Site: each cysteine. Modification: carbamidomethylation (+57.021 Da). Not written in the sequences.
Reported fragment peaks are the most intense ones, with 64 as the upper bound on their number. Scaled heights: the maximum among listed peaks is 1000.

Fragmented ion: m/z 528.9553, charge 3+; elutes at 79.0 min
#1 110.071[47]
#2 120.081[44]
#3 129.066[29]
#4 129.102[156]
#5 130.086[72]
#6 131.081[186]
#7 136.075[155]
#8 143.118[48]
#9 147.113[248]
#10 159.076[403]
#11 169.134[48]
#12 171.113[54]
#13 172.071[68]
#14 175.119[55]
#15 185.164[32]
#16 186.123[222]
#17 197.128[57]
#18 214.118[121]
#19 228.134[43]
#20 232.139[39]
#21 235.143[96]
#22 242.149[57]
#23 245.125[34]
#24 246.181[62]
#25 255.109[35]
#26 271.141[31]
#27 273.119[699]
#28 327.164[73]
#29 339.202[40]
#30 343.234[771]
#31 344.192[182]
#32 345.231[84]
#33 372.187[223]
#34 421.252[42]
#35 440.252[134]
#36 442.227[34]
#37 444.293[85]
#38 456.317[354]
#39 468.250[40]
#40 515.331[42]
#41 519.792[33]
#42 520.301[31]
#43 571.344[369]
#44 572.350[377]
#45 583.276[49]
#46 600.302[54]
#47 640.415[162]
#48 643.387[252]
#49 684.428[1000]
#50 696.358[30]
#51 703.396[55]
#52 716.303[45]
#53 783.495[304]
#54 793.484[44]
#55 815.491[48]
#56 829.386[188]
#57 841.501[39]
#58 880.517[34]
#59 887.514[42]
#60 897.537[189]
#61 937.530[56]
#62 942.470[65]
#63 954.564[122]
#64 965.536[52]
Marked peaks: 175.119 -> y1+ +R, 232.139 -> y2+ +G, 444.293 -> y4+ +VL, 515.331 -> y5+ +A, 572.350 -> y6+ +G, 643.387 -> y7+ +A, 716.303 -> b7+, 829.386 -> b8+ +L, 942.470 -> b9+ +I, 245.125 -> b2-H2O+, 235.143 -> a2+, 110.071 -> Imm-H, 136.075 -> Imm-Y
Top hit: YVGGHSDLIAGAVLGR
Assignment confidence: confident
Mods: none; Molecular formula: C70H113N21O21; Calculated monoisotopic mass: 1583.8420 Da; Precursor mass error: +1.3 ppm; Intensity explained: 17%; Backbone bonds with an ion: 8 of 15; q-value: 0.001; Residues the ladder does not order: Y1-D7, V13-L14
Probably co-isolated: TGNVLDIPVK, 2+, precursor 528.31. Ions: 147.113 -> y1+, 159.076 -> b2+, 246.181 -> y2+, 273.119 -> b3+, 343.234 -> y3+, 372.187 -> b4+, 456.317 -> y4+, 571.344 -> y5+, 600.302 -> b6+, 684.428 -> y6+, 783.495 -> y7+, 897.537 -> y8+, 954.564 -> y9+

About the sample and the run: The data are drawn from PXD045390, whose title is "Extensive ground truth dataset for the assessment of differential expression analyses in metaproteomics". Enzyme: trypsin. Precursors were fragmented using HCD; instrument: Orbitrap Exploris 480.